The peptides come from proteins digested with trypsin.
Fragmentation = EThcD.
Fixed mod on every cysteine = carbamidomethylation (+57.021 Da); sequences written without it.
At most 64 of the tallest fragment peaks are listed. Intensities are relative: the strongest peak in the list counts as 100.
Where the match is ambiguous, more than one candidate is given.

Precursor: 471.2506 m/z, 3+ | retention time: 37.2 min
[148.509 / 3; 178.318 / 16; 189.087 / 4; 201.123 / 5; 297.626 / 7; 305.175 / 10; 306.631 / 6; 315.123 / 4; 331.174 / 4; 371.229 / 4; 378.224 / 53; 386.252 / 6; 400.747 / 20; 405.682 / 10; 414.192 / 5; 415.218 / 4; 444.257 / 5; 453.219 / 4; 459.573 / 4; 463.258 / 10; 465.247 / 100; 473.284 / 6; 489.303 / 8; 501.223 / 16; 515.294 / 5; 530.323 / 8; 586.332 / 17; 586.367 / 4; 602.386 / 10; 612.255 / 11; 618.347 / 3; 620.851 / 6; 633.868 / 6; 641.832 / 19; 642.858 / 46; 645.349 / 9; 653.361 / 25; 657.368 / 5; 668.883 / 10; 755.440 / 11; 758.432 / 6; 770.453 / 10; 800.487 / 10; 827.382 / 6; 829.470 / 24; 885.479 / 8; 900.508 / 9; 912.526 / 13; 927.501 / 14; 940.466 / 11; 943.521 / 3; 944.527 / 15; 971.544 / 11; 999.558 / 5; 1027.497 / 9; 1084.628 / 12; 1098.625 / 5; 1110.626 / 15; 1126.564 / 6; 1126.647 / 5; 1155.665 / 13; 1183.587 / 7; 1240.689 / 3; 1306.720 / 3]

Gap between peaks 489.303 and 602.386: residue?
gap=113.083; residue=leucine or isoleucine (L/I); residue mass=113.084

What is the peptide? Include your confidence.
- CHVSQPTLSVGVK | 99%

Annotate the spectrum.
465.25 is precursor-H2O(3+) | 400.75 is y8(2+) | 641.83 is c12(2+) | 501.22 is c4 | 912.53 is z9 | 612.26 is b5 | 940.47 is c8 | 405.68 is b7(2+) | 800.49 is y8 | 602.39 is y6 | 1027.50 is c9 | 489.30 is y5 | 297.63 is b5-H2O(2+) | 1183.59 is c11 | 1126.56 is c10 | 827.38 is c7 | 386.25 is z4 | 473.28 is z5 | 306.63 is b5(2+) | 201.12 is int. LS | 999.56 is z10 | 1098.63 is z11 | 414.19 is c3 | 586.37 is z6 | 315.12 is c2 | 453.22 is b8-H2O(2+) | 618.35 is z12(2+)